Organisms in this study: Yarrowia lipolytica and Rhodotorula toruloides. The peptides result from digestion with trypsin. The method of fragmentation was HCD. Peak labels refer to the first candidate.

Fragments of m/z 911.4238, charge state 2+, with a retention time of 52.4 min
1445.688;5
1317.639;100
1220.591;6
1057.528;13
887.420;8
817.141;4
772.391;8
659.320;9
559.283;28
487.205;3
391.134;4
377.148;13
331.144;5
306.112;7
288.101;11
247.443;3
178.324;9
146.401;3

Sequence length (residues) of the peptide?
Residues: 17.

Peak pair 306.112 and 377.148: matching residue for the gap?
The gap comes to 71.036. The residue that fits is alanine (A), residue mass 71.037.

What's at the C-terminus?
Arginine, symbol R.

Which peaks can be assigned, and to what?
559.283 -> y5 | 772.391 -> y7 +NV | 887.420 -> y8 +D | 1057.528 -> y10 +GL | 1220.591 -> y11 +Y | 1317.639 -> y12 +P | 659.320 -> y12++ | 1445.688 -> y13 +Q | 306.112 -> b3 +SSM | 377.148 -> b4 +A | 288.101 -> b3-H2O | 331.144 -> int. MAQ

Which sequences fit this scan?
SSMAQPYGLDNVPGTER (almost certain)

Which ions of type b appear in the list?
b3 and b4.

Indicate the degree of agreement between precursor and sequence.
Referenced to the computed m/z of 911.4254, the error is -1.8 ppm.